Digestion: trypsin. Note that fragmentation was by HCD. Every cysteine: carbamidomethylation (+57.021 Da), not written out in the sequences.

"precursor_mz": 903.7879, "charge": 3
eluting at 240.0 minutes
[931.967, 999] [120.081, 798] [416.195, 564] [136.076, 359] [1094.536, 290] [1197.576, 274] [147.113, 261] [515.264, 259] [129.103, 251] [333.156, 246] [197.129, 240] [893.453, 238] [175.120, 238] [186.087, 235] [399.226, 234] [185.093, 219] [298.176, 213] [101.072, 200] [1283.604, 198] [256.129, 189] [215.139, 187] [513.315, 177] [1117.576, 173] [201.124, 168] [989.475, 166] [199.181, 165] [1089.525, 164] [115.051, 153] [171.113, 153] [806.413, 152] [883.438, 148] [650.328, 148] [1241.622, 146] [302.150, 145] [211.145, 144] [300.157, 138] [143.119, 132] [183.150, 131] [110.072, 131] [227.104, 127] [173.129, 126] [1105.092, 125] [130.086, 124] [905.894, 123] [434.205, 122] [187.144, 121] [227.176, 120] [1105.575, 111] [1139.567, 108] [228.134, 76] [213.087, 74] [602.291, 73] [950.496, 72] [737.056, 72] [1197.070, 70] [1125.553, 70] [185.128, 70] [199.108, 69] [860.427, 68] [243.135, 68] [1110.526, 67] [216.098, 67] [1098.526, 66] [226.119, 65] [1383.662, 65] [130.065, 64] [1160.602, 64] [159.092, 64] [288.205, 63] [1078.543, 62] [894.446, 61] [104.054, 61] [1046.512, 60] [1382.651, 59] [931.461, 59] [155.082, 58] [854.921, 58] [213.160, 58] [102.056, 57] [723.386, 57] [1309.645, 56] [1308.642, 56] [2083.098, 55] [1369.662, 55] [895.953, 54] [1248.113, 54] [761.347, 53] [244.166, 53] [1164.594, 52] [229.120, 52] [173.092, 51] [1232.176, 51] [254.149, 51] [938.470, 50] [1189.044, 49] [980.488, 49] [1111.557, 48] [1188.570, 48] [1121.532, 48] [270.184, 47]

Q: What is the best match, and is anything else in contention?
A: [Acetyl]-AAFTVSLDPGPLEQFPHSMEPQLR (prob. 99%)

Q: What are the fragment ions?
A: 101.072 [Q immonium] | 102.056 [E immonium] | 104.054 [M immonium] | 110.072 [H immonium] | 120.081 [F immonium] | 175.120 [y1] | 185.093 [b2] | 288.205 [y2] | 513.315 [y4] | 806.413 [y13^2] | 854.921 [y14^2] | 860.427 [y7] | 883.438 [y15^2] | 931.967 [y16^2] | 980.488 [y17-H2O^2] | 989.475 [y17^2] | 1089.525 [y19^2] | 1094.536 [y9] | 1098.526 [b11] | 1241.622 [y10] | 1369.662 [y11]

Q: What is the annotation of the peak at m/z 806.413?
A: What appears at m/z 806.413 is y13^2, namely the last 13 residues (LEQFPHSMEPQLR), charge 2+.